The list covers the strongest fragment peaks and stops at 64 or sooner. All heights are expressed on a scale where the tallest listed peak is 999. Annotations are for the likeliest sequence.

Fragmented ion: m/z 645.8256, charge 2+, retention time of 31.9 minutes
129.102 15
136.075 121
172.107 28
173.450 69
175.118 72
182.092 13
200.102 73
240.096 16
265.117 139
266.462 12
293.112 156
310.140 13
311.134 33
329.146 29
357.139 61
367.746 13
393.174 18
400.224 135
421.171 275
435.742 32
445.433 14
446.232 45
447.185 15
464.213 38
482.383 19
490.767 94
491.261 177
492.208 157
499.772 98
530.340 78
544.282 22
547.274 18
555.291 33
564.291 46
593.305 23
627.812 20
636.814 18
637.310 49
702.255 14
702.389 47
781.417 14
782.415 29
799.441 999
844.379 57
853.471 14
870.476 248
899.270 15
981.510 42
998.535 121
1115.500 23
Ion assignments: y1 175.118, y4 530.340, y6 702.389, y7 799.441, y7++ 400.224, y8 870.476, y8++ 435.742, y9 998.535, y9++ 499.772, y10++ 564.291, b2 293.112, b3 421.171, b4 492.208, y7-NH3 782.415, y9-NH3 981.510, y9-H2O++ 490.767, y9-NH3++ 491.261, y10-H2O++ 555.291, a2 265.117, a3 393.174, a4 464.213, precursor-H2O++ 636.814, precursor-NH3++ 637.310, internal QA-CO 172.107, internal QA 200.102, internal EQA-H2O 311.134, internal EQA 329.146, imm(Y) 136.075
Rank 1: YEQAPGDVQKR - high
Mods: none | Elemental formula: C55H87N17O19 | Error: +0.2 ppm | Intensity explained: 87%

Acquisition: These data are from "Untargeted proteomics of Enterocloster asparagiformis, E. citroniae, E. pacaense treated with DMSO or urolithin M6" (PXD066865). Conditions of this sample: material: cell lysate; treatment: vehicle (DMSO); time: 4 h. The protease used was trypsin. Note that the instrument was Orbitrap Fusion.